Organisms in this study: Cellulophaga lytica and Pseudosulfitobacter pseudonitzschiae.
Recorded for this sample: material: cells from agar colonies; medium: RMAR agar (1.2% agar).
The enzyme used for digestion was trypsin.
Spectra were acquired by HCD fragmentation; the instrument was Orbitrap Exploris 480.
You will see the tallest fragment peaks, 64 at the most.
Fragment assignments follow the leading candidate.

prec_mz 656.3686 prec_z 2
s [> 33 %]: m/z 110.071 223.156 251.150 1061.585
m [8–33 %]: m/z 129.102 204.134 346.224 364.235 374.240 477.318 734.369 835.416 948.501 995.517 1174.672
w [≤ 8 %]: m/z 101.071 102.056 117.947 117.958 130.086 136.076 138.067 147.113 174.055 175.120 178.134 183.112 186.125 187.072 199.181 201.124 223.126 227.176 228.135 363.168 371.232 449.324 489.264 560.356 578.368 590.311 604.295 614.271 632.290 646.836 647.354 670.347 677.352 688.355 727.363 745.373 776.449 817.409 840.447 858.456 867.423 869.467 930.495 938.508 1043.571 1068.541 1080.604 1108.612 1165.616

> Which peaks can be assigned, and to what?
y1 147.113 | y2 204.134 | y4 374.240 | y5 489.264 | y6 590.311 | y7 677.352 | y8 734.369 | y9 835.416 | y10 948.501 | y11 1061.585 | y12 1174.672 | b2 251.150 | b3 364.235 | b4 477.318 | b5 578.368 | b10 995.517 | b12 1165.616 | y1-H2O 129.102 | y1-NH3 130.086 | y2-H2O 186.125 | y9-H2O 817.409 | y10-H2O 930.495 | y11-H2O 1043.571 | b3-H2O 346.224 | b5-H2O 560.356 | a2 223.156 | a4 449.324 | internal IL-CO 199.181 | internal IL 227.176 | internal GIG 228.135 | imm H 110.071

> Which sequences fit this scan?
  HILITGSTDGIGK [firm]